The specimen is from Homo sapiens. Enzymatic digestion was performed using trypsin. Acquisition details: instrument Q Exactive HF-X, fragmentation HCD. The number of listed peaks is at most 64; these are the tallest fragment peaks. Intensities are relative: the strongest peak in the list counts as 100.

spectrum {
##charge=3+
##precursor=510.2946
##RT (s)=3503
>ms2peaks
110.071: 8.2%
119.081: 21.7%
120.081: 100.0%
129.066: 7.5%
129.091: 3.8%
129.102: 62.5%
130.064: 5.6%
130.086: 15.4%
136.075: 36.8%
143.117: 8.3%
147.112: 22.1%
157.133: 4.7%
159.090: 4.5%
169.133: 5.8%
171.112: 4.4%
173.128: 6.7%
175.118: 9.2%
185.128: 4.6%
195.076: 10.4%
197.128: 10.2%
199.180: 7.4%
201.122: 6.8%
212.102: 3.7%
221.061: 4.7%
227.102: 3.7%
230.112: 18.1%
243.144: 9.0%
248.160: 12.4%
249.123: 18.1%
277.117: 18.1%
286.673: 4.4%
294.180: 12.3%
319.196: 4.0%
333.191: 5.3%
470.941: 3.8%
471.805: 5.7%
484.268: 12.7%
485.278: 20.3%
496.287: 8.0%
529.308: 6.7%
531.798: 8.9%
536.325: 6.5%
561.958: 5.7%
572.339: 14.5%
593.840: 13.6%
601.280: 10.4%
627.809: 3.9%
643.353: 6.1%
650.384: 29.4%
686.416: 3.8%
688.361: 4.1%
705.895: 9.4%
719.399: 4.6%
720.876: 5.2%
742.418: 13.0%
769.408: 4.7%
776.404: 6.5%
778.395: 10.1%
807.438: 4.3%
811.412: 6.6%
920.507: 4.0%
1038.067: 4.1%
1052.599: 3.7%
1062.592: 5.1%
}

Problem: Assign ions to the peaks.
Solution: 147.112 is y1; 248.160 is y2; 319.196 is y3; 471.805 is y9²⁺; 536.325 is y10²⁺; 593.840 is y11²⁺; 650.384 is y12²⁺; 230.112 is b2; 129.102 is y1-H2O; 130.086 is y1-NH3; 705.895 is y13-NH3²⁺; 212.102 is b2-H2O

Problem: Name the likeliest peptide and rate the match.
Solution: TQLDEARGLLLATK
Confidence: near certain

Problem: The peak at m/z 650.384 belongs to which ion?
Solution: For m/z 650.384, the assignment is y12²⁺: the last 12 residues (LDEARGLLLATK), charge 2+.